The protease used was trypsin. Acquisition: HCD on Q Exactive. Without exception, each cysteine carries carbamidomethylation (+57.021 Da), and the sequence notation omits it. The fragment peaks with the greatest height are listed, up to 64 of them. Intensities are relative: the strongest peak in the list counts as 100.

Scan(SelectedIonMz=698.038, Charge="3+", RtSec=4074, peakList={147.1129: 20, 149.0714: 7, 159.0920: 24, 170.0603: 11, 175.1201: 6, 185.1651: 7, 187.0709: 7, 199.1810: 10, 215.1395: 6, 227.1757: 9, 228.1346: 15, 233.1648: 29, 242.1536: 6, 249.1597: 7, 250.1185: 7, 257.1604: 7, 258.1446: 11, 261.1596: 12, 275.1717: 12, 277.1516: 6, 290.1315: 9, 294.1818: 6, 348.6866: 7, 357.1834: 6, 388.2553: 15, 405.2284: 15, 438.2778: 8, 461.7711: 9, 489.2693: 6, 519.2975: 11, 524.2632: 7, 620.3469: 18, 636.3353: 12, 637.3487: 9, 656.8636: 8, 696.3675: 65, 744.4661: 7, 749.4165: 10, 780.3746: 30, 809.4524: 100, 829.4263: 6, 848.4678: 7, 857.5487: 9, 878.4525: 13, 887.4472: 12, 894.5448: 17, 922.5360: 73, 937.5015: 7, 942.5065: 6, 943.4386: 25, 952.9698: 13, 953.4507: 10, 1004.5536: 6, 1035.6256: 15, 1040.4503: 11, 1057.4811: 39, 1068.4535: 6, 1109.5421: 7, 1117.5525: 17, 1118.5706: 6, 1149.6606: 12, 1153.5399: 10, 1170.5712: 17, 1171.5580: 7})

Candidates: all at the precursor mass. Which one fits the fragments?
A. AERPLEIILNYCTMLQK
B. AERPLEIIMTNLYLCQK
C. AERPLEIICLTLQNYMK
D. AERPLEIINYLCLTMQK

A - AERPLEIILNYCTMLQK. The matched b and y ions number 18 for A, 10 for B, 9 for C and 13 for D.

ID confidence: confident, 99%
Marked peaks:
| m/z | ion |
|---|---|
| 147.1129 | y1 |
| 199.1810 | internal II-CO |
| 227.1757 | internal II |
| 228.1346 | internal LN |
| 257.1604 | y2-H2O |
| 258.1446 | y2-NH3 |
| 275.1717 | y2 |
| 348.6866 | b6 2+ |
| 388.2553 | y3 |
| 405.2284 | b7 2+ |
| 461.7711 | b8 2+ |
| 519.2975 | y4 |
| 620.3469 | y5 |
| 656.8636 | b11 2+ |
| 696.3675 | b6 |
| 780.3746 | y6 |
| 809.4524 | b7 |
| 894.5448 | a8 |
| 922.5360 | b8 |
| 937.5015 | y15-H2O 2+ |
| 943.4386 | y7 |
| 1035.6256 | b9 |
| 1040.4503 | y8-NH3 |
| 1057.4811 | y8 |
| 1149.6606 | b10 |
| 1153.5399 | y9-NH3 |
| 1170.5712 | y9 |